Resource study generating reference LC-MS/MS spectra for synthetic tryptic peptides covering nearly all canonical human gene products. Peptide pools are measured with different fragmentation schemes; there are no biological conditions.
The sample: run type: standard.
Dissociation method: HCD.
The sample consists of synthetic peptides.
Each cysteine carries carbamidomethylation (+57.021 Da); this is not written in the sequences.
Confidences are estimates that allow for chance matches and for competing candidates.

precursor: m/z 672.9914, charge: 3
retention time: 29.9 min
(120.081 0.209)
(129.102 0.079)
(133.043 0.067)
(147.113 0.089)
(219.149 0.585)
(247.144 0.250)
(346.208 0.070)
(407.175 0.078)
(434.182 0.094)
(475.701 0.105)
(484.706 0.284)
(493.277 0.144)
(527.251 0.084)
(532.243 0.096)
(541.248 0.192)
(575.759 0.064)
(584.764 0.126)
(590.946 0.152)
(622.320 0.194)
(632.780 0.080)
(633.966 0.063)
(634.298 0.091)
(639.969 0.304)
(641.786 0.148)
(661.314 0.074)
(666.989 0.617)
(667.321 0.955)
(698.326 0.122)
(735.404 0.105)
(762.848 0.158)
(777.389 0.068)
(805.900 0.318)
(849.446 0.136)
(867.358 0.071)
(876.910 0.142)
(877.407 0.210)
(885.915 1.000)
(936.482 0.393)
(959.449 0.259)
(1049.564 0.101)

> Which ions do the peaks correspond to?
885.915 = y15++, 667.321 = parent-NH3+++, 666.989 = parent-H2O+++, 219.149 = a2, 936.482 = y8, 805.900 = y14++, 639.969 = y16+++, 484.706 = b8++, 959.449 = y16++, 247.144 = b2, 877.407 = y15-NH3++, 120.081 = Imm-F, 622.320 = y5, 541.248 = b9++, 762.848 = b13++, 590.946 = y15+++, 641.786 = b11++, 493.277 = y4, 876.910 = y15-H2O++, 849.446 = y7, 584.764 = b10++, 698.326 = b12++, 735.404 = y6, 475.701 = b8-H2O++, 1049.564 = y9, 532.243 = b9-H2O++, 434.182 = b7++, 147.113 = y1, 632.780 = b11-H2O++, 129.102 = y1-H2O, 407.175 = b3, 867.358 = b7, 346.208 = y3, 777.389 = y13++, 133.043 = Imm-C(cam), 575.759 = b10-H2O++

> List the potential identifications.
VFCGHEHTLSNLEFAQK
How sure: secure